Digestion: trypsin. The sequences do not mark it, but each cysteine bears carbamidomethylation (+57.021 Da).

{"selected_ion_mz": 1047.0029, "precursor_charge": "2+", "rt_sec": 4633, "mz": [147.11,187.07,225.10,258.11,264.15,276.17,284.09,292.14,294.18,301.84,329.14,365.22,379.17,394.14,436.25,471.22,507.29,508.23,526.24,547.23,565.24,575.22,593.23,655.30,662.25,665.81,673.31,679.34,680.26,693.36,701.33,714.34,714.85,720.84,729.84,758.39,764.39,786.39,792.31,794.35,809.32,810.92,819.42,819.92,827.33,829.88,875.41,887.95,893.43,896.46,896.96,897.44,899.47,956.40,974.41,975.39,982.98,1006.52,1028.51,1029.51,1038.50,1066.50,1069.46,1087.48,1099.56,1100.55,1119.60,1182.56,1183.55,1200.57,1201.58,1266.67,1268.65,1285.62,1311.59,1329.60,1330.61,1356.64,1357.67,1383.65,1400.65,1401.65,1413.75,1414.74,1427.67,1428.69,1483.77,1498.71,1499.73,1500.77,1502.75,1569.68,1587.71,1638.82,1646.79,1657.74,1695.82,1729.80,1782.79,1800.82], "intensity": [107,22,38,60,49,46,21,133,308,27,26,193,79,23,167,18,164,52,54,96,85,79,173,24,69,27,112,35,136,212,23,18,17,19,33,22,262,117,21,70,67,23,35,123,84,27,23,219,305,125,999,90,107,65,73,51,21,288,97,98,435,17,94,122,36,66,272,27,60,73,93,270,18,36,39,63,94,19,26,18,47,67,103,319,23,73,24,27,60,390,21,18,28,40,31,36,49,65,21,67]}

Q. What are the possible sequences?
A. EGDPGHSFFLLEAGEAAAFK
Conf.: 99%

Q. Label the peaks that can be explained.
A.
- 147.11: y1
- 187.07: b2
- 225.10: int HS
- 258.11: int EAG
- 276.17: y2-H2O
- 284.09: b3-H2O
- 292.14: int PGH
- 294.18: y2
- 329.14: int AGEA
- 365.22: y3
- 379.17: int PGHS
- 436.25: y4
- 507.29: y5
- 526.24: int PGHSF
- 565.24: a6
- 575.22: b6-H2O
- 593.23: b6
- 662.25: b7-H2O
- 673.31: int PGHSFF
- 680.26: b7
- 693.36: y7
- 764.39: y8
- 809.32: b8-H2O
- 819.42: y15++
- 827.33: b8
- 875.41: y9-H2O
- 887.95: y17-NH3++
- 893.43: y9
- 896.46: y17++
- 956.40: b9-H2O
- 974.41: b9
- 1006.52: y10
- 1038.50: p-NH3++
- 1069.46: b10-H2O
- 1087.48: b10
- 1119.60: y11
- 1182.56: b11-H2O
- 1200.57: b11
- 1201.58: b11 iso1
- 1266.67: y12
- 1311.59: b12-H2O
- 1329.60: b12
- 1330.61: b12 iso1
- 1400.65: b13
- 1401.65: b13 iso1
- 1413.75: y13
- 1500.77: y14
- 1657.74: b16

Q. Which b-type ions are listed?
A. b2, b6, b7, b8, b9, b10, b11, b12, b13 and b16.

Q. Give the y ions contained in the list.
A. y1, y2, y3, y4, y5, y7, y8, y9, y10, y11, y12, y13, y14, y15 and y17.

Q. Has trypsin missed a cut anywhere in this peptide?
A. None present.